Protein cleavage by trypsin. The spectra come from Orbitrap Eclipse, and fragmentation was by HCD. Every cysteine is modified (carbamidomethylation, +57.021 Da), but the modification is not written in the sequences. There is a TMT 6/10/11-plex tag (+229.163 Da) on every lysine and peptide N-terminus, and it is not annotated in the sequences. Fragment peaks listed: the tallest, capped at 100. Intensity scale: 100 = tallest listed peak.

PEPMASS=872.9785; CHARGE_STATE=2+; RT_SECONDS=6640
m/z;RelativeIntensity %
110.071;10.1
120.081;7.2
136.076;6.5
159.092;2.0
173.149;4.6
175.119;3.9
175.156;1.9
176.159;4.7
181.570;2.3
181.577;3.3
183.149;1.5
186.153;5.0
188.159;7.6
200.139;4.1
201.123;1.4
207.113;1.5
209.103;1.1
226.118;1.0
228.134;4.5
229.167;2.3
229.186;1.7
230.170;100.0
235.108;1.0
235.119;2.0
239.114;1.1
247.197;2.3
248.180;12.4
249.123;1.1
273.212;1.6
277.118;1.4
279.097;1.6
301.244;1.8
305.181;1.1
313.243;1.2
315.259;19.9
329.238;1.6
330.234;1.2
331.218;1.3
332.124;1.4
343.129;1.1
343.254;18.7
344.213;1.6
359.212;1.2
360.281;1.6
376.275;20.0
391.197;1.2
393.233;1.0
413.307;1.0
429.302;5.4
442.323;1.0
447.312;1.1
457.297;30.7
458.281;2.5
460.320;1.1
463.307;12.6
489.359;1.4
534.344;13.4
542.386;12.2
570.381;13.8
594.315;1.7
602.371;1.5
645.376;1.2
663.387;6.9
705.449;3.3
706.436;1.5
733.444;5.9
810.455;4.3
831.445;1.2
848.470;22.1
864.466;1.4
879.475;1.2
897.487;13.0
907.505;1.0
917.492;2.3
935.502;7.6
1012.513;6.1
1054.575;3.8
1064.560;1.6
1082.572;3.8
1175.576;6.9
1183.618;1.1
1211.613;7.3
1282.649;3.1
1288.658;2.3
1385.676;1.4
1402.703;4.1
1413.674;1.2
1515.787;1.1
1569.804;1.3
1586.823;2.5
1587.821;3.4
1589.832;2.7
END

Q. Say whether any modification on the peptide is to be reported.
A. No, none to report.

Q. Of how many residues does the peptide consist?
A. 11 residues in total.

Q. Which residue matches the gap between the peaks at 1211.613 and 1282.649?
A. Peak-to-peak difference 71.036; matches alanine (A), residue mass 71.037.

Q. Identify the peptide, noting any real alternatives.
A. INLYDSFEASK (confidence 99%)

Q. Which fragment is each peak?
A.
- 120.081: F immonium
- 136.076: Y immonium
- 200.139: internal NL-CO
- 207.113: internal SF-CO
- 228.134: internal NL
- 230.170: tag ion
- 235.108: internal SF
- 249.123: internal FE-CO
- 277.118: internal FE
- 279.097: internal YD
- 315.259: a1
- 343.254: b1
- 376.275: y1
- 391.197: internal NLY
- 429.302: a2
- 457.297: b2
- 463.307: y2
- 534.344: y3
- 542.386: a3
- 570.381: b3
- 645.376: y4-H2O
- 663.387: y4
- 705.449: a4
- 733.444: b4
- 810.455: y5
- 831.445: b5-NH3
- 848.470: b5
- 864.466: prec-NH3 2+
- 879.475: y6-H2O
- 897.487: y6
- 907.505: a6
- 917.492: b6-H2O
- 935.502: b6
- 1012.513: y7
- 1054.575: a7
- 1064.560: b7-H2O
- 1082.572: b7
- 1175.576: y8
- 1183.618: a8
- 1211.613: b8
- 1282.649: b9
- 1288.658: y9
- 1385.676: y10-NH3
- 1402.703: y10

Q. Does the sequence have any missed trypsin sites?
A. Count: 0.

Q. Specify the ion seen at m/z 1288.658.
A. The peak at m/z 1288.658 is the ion y9, which here means the last 9 residues (LYDSFEASK), charge 1+.

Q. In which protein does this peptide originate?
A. Glutamate receptor ionotropic, kainate 2 (Grik2, P39087), residues 83 to 93.

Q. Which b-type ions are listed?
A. b1, b2, b3, b4, b5, b6, b7, b8 and b9.